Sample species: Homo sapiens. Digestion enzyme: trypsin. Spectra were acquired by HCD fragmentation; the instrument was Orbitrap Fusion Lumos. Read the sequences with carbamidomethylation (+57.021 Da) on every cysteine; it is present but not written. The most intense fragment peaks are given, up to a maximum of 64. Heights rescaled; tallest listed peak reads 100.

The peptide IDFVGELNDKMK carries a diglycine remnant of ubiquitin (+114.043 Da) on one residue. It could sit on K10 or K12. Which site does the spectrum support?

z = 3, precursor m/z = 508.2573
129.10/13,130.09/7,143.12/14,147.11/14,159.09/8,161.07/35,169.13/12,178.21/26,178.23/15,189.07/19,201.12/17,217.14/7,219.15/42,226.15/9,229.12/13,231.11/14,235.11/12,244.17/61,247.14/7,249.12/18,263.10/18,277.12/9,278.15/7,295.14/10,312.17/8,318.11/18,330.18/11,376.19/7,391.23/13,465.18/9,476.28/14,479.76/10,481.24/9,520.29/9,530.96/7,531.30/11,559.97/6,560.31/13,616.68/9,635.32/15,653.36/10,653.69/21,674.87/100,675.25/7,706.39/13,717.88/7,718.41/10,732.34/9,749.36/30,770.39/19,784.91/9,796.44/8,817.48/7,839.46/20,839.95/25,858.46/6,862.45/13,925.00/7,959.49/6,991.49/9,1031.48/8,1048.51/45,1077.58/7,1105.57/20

The ions y1 at 147.11 and y2 at 278.15 fit K10 and not K12. The site turns out to be K10: IDFVGELNDK[+114.0429]MK.

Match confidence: high
Identified fragments: 129.10 = y1-H2O | 130.09 = y1-NH3 | 147.11 = y1 | 201.12 = a2 | 229.12 = b2 | 278.15 = y2 | 376.19 = b3 | 520.29 = y3 | 635.32 = y4 | 732.34 = y5-NH3 | 749.36 = y5 | 862.45 = y6 | 991.49 = y7 | 1031.48 = y8-NH3 | 1048.51 = y8